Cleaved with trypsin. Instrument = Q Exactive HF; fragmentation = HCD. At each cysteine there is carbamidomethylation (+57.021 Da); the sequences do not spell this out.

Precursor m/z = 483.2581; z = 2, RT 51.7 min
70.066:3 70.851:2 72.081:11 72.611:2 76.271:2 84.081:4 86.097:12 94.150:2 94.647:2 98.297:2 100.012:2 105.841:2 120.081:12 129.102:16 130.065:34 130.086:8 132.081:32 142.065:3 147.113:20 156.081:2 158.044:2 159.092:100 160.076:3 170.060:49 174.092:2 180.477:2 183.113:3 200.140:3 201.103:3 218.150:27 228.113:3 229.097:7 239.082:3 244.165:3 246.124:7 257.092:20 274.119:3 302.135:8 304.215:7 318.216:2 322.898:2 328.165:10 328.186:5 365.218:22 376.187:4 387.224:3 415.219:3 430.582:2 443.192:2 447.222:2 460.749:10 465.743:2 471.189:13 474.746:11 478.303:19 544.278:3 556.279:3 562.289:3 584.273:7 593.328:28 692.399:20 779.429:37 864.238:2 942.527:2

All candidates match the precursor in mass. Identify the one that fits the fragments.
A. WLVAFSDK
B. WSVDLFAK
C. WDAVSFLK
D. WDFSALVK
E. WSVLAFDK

WSVDLFAK (B).

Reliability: 99%
Ion assignments:
ion	m/z
imm. W	159.09
y7	779.43
y5	593.33
y2	218.15
y3	365.22
y1	147.11
y6	692.40
y4	478.30
y1-18	129.10
imm. F	120.08
imm. L/I	86.10
precursor-17(2+)	474.75
imm. V	72.08
int. SVD	302.14
y1-17	130.09
a2	246.12
int. VDL	328.19
int. DLF	376.19
imm. K-17	84.08
b2	274.12
int. SVDL	415.22
y2-18	200.14
int. DLFA	447.22